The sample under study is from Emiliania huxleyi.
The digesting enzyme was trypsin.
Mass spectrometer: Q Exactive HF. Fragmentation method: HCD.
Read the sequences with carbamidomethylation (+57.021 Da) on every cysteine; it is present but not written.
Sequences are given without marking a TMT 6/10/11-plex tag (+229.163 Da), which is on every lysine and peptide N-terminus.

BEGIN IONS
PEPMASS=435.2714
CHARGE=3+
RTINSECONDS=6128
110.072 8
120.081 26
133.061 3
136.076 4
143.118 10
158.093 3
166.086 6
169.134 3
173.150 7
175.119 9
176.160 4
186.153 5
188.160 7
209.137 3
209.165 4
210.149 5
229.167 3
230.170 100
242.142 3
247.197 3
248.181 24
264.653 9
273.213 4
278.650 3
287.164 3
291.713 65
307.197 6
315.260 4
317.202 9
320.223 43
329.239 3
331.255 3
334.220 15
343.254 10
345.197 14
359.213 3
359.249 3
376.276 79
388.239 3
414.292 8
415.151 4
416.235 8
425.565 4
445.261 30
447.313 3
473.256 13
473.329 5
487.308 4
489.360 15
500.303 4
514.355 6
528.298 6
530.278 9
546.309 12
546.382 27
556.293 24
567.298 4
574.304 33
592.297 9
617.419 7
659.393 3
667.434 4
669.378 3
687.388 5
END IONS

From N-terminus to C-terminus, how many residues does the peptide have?
Residues: 9.

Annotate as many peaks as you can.
376.276 [y1] | 489.360 [y2] | 546.382 [y3] | 617.419 [y4] | 345.197 [b1] | 416.235 [b2] | 473.256 [b3] | 574.304 [b4] | 687.388 [b5] | 359.249 [y1-NH3] | 556.293 [b4-H2O] | 669.378 [b5-H2O] | 317.202 [a1] | 388.239 [a2] | 445.261 [a3] | 546.309 [a4] | 659.393 [a5] | 230.170 [intact tag]

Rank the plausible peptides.
DAGTIAGLK [almost certain, 99%]

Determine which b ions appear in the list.
b1, b2, b3, b4 and b5.

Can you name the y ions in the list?
y1, y2, y3 and y4.

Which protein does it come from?
Heat shock protein 70 (EMIHUDRAFT_470246, R1E3S2), residues 215 to 223.

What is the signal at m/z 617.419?
That's y4 at m/z 617.419, in other words the last 4 residues (AGLK), charge 1+.